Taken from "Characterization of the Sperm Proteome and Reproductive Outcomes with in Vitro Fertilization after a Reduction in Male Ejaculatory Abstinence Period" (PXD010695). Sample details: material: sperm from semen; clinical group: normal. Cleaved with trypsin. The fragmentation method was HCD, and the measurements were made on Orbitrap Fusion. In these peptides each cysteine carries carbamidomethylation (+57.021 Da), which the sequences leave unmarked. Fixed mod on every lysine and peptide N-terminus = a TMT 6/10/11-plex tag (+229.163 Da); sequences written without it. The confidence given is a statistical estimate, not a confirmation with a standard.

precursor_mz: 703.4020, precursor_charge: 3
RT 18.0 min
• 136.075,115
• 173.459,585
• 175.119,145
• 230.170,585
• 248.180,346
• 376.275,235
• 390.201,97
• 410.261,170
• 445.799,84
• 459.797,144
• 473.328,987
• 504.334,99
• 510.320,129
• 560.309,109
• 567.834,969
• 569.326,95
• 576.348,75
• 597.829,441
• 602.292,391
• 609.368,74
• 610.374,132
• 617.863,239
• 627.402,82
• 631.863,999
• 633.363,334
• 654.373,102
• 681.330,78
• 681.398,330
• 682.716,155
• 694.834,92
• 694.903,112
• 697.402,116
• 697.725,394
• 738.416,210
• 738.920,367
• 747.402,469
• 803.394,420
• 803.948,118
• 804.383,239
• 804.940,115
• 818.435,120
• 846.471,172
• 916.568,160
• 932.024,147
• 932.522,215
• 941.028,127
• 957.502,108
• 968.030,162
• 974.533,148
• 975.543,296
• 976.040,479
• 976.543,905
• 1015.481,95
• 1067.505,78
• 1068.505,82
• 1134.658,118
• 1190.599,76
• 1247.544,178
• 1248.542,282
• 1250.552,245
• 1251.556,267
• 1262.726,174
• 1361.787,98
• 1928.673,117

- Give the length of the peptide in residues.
  12 residues in total.

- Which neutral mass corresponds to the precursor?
  2107.184 Da, calculated as (m/z − 1.00728) × 3.

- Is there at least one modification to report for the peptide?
  No reportable modification.

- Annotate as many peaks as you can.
  376.275 y1 +K, 473.328 y2 +P, 633.363 y3 +C, 747.402 y4 +N, 846.471 y5 +V, 974.533 y6 +Q, 1190.599 y8 +TD, 410.261 b3++ +KMT, 459.797 b4++ +V, 510.320 b5++ +T, 1134.658 b6 +D, 567.834 b6++, 1262.726 b7 +Q, 631.863 b7++, 1361.787 b8 +V, 681.398 b8++, 738.416 b9++ +N, 818.435 b10++ +C, 957.502 y6-NH3, 697.402 precursor-H2O+++, 697.725 precursor-NH3+++, 230.170 intact tag, 738.920 b9++ iso1

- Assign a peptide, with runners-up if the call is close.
  - KMTVTDQVNCPK, 99%
Likely interfering peptide: CAVQDYTYR, charge 2, m/z 702.84; its peaks: 175.119 y1, 560.309 b3, 602.292 y4, 803.394 b5, 1015.481 y8, 1067.505 b7